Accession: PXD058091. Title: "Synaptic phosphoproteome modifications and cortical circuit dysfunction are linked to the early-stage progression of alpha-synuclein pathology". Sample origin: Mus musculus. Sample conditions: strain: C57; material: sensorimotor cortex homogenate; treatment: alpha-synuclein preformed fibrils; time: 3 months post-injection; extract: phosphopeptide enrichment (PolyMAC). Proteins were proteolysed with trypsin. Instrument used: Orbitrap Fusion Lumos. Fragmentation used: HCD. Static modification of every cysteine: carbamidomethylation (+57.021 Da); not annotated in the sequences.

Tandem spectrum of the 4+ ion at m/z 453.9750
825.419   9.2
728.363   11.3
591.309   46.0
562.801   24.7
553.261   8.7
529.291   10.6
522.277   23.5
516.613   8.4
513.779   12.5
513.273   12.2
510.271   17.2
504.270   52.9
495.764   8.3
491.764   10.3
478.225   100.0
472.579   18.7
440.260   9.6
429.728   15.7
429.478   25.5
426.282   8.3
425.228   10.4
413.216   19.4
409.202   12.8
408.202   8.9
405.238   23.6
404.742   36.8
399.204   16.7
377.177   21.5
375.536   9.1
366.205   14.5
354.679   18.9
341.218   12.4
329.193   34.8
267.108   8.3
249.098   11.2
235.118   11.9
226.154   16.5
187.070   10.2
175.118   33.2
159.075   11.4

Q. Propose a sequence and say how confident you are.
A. [+42.0106]-SHQGKKS[+79.9663]IPHITSDR
Confidence: highly likely, 90%
Alternatives: [+42.0106]-S[+79.9663]HQGKKSIPHITSDR (less likely, 5%)
The doubt is over which residue is modified.

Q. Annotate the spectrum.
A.
175.118 y1 +R
377.177 y3 +SD
478.225 y4 +T
591.309 y5 +I
728.363 y6 +H
825.419 y7 +P
413.216 y7^2+
553.261 y9^2+ +S[+79.9663]I
267.108 b2 +[+42.0106]-SH
504.270 y9-98^2+
249.098 b2-18
562.801 b10-98^2+
429.478 prec-98^4+
235.118 internal-PH
429.728 prec-98^4+ iso1

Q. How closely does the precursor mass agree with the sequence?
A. The m/z should be 453.9743 in theory, so the error is +1.6 ppm.